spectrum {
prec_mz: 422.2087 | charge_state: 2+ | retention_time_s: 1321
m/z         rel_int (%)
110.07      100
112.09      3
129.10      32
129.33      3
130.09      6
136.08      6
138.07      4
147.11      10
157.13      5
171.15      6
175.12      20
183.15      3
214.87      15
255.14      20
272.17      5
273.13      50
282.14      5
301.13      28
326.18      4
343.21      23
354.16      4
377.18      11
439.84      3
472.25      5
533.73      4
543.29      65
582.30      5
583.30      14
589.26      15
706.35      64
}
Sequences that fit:
* HYAEAPR [99%]
Modified residues: none
Formula: C37H54N12O11
Precursor mass error: -0.8 ppm
Matched intensity: 74%
Cleavages seen: 6 of 6
Order not shown by the fragments: none
Explained peaks: immonium H = 110.07, y5 = 543.29, y6 = 706.35, a2 = 273.13, b2 = 301.13, y3 = 343.21, y2-NH3 = 255.14, y1 = 175.12, immonium Y = 136.08, y2 = 272.17, y4 = 472.25, b3-H2O = 354.16, y3-NH3 = 326.18, immonium R-NH3 = 112.09

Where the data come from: Peptides were generated by digestion with trypsin. The instrument in this experiment was Q Exactive HF.